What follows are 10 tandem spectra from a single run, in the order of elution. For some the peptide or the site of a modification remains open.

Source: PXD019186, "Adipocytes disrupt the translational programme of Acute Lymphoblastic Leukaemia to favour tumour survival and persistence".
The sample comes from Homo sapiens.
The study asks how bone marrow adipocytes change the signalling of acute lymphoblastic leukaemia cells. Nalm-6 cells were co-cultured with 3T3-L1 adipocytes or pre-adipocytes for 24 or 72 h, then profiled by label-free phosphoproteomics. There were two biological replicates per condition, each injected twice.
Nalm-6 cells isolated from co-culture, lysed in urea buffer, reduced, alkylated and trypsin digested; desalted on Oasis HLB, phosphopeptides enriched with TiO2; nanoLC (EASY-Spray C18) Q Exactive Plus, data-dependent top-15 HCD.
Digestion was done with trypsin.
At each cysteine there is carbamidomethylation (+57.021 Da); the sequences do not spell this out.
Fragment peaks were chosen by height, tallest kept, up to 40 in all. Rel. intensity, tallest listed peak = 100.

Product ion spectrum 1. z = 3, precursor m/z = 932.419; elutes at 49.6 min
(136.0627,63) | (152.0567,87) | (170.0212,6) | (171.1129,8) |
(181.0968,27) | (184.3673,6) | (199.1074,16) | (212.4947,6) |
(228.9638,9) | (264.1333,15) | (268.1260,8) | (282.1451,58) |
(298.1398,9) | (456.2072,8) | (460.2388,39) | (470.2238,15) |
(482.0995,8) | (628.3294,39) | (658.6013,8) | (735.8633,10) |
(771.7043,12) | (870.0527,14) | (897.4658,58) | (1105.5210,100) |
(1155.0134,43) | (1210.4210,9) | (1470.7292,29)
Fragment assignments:
460.24 → y4
628.33 → y6
897.47 → y9
1470.73 → y14
735.86 → y14^2
1105.52 → y22-H3PO4^2
268.13 → b3-H2O
470.22 → b5-H2O
171.11 → internal PT-CO
181.10 → internal PT-H2O
199.11 → internal PT
298.14 → internal PEA
456.21 → internal PEASA
Interpretation: TSPTTPEASATNS[+79.9663]PCTSKPATPAPSEK
Confidence: 0.40
Next best: TSPTTPEAS[+79.9663]ATNSPCTSKPATPAPSEK, probability 0.10; TSPTTPEASAT[+79.9663]NSPCTSKPATPAPSEK, probability 0.05; something unlisted, probability 0.45
Observed mass: 2794.235 Da

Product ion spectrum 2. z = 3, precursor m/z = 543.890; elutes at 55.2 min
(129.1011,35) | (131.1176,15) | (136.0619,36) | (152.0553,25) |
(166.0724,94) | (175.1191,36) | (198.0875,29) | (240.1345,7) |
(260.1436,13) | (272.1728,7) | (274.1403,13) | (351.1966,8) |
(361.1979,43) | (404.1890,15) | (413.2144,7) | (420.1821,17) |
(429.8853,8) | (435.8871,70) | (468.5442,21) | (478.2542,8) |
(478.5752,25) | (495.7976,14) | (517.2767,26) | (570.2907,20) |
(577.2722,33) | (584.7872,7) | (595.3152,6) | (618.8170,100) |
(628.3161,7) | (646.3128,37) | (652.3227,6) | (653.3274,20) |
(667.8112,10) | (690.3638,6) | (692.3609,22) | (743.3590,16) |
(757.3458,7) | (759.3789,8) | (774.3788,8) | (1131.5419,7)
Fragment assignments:
175.12 → y1
361.20 → y2
577.27 → y4
690.36 → y5
667.81 → y10^2
759.38 → y6-H3PO4
420.18 → y6-H2O^2
570.29 → y9-H3PO4^2
618.82 → y10-H3PO4^2
198.09 → b3-H3PO4
478.25 → internal PSRH
Interpretation: GAS[+79.9663]PSRHS[+79.9663]ISEWR
Confidence: 0.85
Next best: GAS[+79.9663]PS[+79.9663]RHSISEWR, probability 0.10
Calculated monoisotopic mass: 1628.6498 Da; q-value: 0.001; Taxon: Homo sapiens; Observed mass: 1628.648 Da
Probably mixed in: LQEKEDLQELNDR (3+, m/z 543.94): y3 404.19, y4 517.28, y5 646.31, b6 743.36, y6 774.38

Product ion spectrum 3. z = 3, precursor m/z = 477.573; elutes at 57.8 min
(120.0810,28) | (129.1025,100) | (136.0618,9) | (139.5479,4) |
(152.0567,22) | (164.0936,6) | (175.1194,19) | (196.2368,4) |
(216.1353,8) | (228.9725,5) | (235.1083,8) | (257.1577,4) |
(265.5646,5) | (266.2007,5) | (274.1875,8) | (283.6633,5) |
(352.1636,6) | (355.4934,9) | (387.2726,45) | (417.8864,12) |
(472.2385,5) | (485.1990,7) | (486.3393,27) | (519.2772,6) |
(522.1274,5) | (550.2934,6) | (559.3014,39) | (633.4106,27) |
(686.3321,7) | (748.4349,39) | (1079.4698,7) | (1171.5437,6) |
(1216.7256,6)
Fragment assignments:
175.12 → y1
274.19 → y2
387.27 → y3
486.34 → y4
633.41 → y5
748.43 → y6
216.14 → b2
257.16 → y2-NH3
559.30 → y10-H3PO4^2
120.08 → imm(F)
Interpretation: SKGS[+79.9663]DKDFVIVR
Confidence: 0.98
Calculated monoisotopic mass: 1429.6966 Da; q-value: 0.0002; Taxon: Homo sapiens; Observed mass: 1429.697 Da

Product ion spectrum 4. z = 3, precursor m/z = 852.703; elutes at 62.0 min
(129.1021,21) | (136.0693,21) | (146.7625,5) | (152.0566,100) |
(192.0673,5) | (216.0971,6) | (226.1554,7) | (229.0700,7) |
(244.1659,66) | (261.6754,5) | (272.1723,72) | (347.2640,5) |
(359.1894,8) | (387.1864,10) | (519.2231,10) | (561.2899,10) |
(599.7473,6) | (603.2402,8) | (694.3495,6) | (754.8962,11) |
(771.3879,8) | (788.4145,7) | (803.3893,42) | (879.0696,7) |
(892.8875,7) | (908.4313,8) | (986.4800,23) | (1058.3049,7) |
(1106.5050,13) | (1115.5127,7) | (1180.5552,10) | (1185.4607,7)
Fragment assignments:
244.17 → y2
359.19 → y3
561.29 → y5
788.41 → y7
226.16 → b2
908.43 → b8
1180.56 → b11
129.10 → y1-H2O
771.39 → y7-NH3
986.48 → y9-H3PO4
1115.51 → y10-H3PO4
1106.51 → b10-NH3
892.89 → b16-H3PO4^2
Interpretation: KPLHADMDTNGYET[+79.9663]DNLTTDPK
Confidence: 0.80
Next best: KPLHADMDTNGY[+79.9663]ETDNLTTDPK, probability 0.05; something unlisted, probability 0.15
Taxon: Homo sapiens; Observed mass: 2555.087 Da

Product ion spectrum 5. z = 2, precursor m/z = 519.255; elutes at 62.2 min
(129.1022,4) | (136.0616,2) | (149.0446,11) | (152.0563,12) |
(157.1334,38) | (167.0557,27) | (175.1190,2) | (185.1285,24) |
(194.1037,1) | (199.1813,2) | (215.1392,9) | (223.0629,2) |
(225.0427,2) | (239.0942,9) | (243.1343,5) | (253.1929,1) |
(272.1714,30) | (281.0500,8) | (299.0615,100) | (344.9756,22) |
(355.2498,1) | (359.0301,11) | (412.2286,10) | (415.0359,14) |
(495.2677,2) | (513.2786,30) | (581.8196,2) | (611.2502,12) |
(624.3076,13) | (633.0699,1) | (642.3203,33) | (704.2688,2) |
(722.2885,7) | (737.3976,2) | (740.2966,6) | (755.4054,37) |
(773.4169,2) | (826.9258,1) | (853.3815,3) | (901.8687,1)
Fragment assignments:
175.12 → y1
272.17 → y2
611.25 → y5
740.30 → y6
853.38 → y7
185.13 → b2
412.23 → y4-H3PO4
513.28 → y5-H3PO4
642.32 → y6-H3PO4
722.29 → y6-H2O
755.41 → y7-H3PO4
157.13 → a2
215.14 → internal LE-CO
243.13 → internal LE
Interpretation: ALLETAS[+79.9663]PR
Confidence: 0.95
Calculated monoisotopic mass: 1036.4954 Da; Taxon: Homo sapiens; Observed mass: 1036.495 Da

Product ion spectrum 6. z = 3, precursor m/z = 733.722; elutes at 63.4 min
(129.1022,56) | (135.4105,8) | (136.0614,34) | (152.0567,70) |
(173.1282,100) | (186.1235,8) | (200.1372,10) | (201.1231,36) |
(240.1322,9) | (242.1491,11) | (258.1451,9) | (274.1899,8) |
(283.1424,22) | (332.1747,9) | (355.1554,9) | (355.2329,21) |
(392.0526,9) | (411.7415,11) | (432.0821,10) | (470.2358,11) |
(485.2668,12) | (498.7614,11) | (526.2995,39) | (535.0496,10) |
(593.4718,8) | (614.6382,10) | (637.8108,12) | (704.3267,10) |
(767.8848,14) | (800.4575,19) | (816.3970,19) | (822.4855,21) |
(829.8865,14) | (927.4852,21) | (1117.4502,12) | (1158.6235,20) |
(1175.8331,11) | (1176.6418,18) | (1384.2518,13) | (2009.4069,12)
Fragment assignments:
526.30 → y5
822.49 → y8
411.74 → y8^2
637.81 → y12^2
201.12 → b2
258.15 → b3
485.27 → b5
129.10 → y1-H2O
1176.64 → y12-H3PO4
240.13 → b3-H2O
173.13 → a2
355.23 → internal ILQ
Interpretation: SLGNILQAKPTSS[+79.9663]PAKGPPQK
Confidence: 0.60
Next best: SLGNILQAKPTS[+79.9663]SPAKGPPQK, probability 0.15; SLGNILQAKPT[+79.9663]SSPAKGPPQK, probability 0.10
Taxon: Homo sapiens; Observed mass: 2198.144 Da

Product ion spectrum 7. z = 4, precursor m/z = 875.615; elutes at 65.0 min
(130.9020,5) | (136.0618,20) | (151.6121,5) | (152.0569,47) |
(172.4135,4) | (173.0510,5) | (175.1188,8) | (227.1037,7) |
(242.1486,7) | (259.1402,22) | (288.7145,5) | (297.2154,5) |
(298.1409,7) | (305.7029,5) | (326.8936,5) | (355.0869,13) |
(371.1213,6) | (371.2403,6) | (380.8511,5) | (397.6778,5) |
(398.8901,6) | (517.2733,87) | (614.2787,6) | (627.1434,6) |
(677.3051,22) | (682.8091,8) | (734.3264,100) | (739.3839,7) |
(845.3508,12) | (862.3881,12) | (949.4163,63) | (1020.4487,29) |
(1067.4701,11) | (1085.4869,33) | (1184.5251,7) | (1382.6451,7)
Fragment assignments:
175.12 → y1
517.27 → y5
259.14 → y5^2
677.31 → y6
734.33 → y7
862.39 → y8
949.42 → y9
1020.45 → y10
242.15 → b2
1085.49 → b11
845.35 → y8-NH3
1067.47 → b11-H2O
682.81 → b14-H2O^2
227.10 → internal PE
298.14 → internal PEA
Interpretation: LQGTSSHSADTPEAS[+79.9663]LDSGEGPSGMASQGCPSASR
Confidence: 0.25
Next best: LQGTSSHSADTPEASLDS[+79.9663]GEGPSGMASQGCPSASR, probability 0.20; LQGTSSHSADTPEASLDSGEGPS[+79.9663]GMASQGCPSASR, probability 0.20; LQGTSSHSADT[+79.9663]PEASLDSGEGPSGMASQGCPSASR, probability 0.05; something unlisted, probability 0.30
Observed mass: 3498.431 Da

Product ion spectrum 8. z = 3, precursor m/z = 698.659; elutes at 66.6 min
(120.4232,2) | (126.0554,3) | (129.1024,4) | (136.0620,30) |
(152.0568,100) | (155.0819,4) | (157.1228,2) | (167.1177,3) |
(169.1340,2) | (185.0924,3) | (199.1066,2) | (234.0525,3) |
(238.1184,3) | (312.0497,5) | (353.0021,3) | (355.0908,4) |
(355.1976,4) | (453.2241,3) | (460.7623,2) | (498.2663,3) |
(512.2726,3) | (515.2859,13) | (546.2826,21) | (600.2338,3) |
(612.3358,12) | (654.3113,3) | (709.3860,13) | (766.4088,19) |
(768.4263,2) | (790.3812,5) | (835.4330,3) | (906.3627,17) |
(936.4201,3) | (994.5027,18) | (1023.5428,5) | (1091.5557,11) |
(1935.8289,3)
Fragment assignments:
515.29 → y5
612.34 → y6
709.39 → y7
766.41 → y8
994.50 → y10
1091.56 → y11
546.28 → y11^2
355.20 → b4
906.36 → b9
129.10 → y1-H2O
654.31 → b7-H3PO4
169.13 → a2
Interpretation: VPASETS[+79.9663]PGPPPMGPPPPSSK
Confidence: 0.65
Next best: VPAS[+79.9663]ETSPGPPPMGPPPPSSK, probability 0.15; VPASET[+79.9663]SPGPPPMGPPPPSSK, probability 0.10
Taxon: Homo sapiens; Observed mass: 2092.955 Da

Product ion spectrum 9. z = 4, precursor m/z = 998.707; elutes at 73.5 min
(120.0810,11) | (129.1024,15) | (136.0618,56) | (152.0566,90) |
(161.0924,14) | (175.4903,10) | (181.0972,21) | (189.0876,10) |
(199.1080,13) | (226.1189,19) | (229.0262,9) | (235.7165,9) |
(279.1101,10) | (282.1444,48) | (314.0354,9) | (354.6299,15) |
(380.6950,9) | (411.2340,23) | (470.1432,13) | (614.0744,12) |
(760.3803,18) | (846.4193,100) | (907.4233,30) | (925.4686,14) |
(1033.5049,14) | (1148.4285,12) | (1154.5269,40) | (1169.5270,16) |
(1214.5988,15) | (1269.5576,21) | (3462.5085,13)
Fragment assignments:
760.38 → y6
380.70 → y6^2
1154.53 → y9
1269.56 → y10
846.42 → y14^2
189.09 → b2
129.10 → y1-H2O
161.09 → a2
411.23 → internal PQGK
120.08 → imm(F)
Interpretation: STPTTPQGKPETTFLDQGCSS[+79.9663]PVLIDCPHPNCNKK
Confidence: 0.20
Next best: STPTT[+79.9663]PQGKPETTFLDQGCSSPVLIDCPHPNCNKK, probability 0.20; something unlisted, probability 0.60
Observed mass: 3990.799 Da

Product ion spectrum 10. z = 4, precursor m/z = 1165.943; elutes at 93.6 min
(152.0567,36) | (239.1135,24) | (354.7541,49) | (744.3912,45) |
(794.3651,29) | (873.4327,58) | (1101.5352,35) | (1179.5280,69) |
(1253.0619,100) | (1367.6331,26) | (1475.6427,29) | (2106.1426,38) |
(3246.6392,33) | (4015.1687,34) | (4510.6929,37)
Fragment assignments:
744.39 → y6
873.43 → y7
1101.54 → y9
794.37 → y13^2
239.11 → b2
1179.53 → y20-H3PO4^2
1253.06 → y21-H3PO4^2
1475.64 → y25-H3PO4^2
Interpretation: HTTQMS[+79.9663]DEEEDDDGCDLFADS[+79.9663]EKEEEDIEDIEENTRPK
Confidence: 0.30
Next best: HTT[+79.9663]QMSDEEEDDDGCDLFADS[+79.9663]EKEEEDIEDIEENTRPK, probability 0.25; something unlisted, probability 0.45
Observed mass: 4659.743 Da